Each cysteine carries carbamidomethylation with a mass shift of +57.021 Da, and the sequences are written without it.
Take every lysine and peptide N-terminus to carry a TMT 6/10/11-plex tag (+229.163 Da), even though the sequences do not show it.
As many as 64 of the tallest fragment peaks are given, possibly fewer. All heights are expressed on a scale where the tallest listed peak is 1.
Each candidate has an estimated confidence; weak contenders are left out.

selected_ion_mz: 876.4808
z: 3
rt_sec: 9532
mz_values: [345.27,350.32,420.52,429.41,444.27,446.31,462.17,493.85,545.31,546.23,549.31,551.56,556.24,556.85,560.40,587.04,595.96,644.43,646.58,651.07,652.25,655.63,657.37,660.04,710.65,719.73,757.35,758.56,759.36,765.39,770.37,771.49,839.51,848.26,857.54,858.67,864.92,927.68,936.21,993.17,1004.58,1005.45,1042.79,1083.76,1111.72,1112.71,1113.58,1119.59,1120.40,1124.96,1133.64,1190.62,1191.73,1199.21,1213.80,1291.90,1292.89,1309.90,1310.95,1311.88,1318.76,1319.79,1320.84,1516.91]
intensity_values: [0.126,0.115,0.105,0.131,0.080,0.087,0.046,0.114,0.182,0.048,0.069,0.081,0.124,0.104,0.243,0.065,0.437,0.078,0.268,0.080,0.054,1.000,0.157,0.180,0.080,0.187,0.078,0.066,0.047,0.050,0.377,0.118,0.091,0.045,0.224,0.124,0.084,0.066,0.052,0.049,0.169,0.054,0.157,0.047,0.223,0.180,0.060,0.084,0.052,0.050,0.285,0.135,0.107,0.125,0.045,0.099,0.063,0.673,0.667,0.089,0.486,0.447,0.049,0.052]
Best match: DTPNLSFDAQPTPSGLLVTVLGR
Estimated probability: 0.99
Mods: only the fixed ones
Elemental formula: C114[13C]4H192N29[15N]O37
Theoretical neutral mass: 2626.4169 Da
Precursor error: +1.4 ppm
Intensity explained: 78%
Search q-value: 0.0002
Source protein: NTF2-related export protein (PAPYR_9202, A0ABQ8UG37)
Residues: 78-100
Taxon: Paratrimastix pyriformis
Precursor neutral mass: 2626.421 Da
Residues the ladder does not order: D1-T2, P3-N4, P11-T12, P13-S14, G15-L16, V20-R23
Explained peaks: y4 (444.27); y5 (545.31); y6 (644.43); y9 (927.68); y11 (1111.72); y11 2+ (556.24); y13 (1309.90); y13 2+ (655.63); y14 2+ (719.73); b2 (446.31); b4 (657.37); b5 (770.37); b6 (857.54); b6 2+ (429.41); b7 (1004.58); b8 (1119.59); b8 2+ (560.40); b9 (1190.62); b9 2+ (595.96); b10 (1318.76); b10 2+ (660.04); b12 (1516.91); b16 2+ (936.21); y13-H2O 2+ (646.58); y14-H2O 2+ (710.65); b6-H2O (839.51); b19-H2O 2+ (1083.76); y3 or b1 (345.27); y5 13C (546.23); b5 13C (771.49); b6 13C (858.67); b7 13C (1005.45); y11 13C (1112.71); b8 13C (1120.40); b9 13C (1191.73); y13 13C (1310.95); b10 13C (1319.79)

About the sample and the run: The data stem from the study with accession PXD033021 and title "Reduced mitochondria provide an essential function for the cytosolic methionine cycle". Sample origin: Paratrimastix pyriformis. Sample details: material: cells; tmt channels: differential centrifugation subcellular fractions (LOPIT). Proteolysis: trypsin. Note that the data were acquired on Orbitrap Fusion with CID fragmentation. The fragment scans are low resolution (about ±0.5 m/z).